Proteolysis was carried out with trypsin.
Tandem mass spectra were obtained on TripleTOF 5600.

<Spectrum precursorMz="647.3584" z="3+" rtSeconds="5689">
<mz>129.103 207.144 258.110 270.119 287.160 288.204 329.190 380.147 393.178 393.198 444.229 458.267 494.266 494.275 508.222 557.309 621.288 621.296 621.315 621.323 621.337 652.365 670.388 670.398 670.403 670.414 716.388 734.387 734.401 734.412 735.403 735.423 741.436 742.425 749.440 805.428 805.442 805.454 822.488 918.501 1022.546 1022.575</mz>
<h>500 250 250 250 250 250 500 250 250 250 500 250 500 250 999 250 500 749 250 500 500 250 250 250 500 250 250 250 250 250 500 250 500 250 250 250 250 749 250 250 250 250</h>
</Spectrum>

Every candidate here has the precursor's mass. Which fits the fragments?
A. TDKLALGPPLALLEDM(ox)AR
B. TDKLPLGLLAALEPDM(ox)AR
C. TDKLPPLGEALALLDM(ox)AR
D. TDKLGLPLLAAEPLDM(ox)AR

Which one? C, TDKLPPLGEALALLDM(ox)AR.

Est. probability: 0.99
Fragment ions: {"y3": 393.20, "y4": 508.22, "y5": 621.30, "y6": 734.39, "y7": 805.43, "y8": 918.50, "b4": 458.27, "b6": 652.37, "b8": 822.49, "b10": 1022.55, "y5-CH4SO": 557.31, "y6-CH4SO": 670.39, "y6-H2O": 716.39, "b8-NH3": 805.44, "GEA internal": 258.11, "PPLGE internal": 494.27}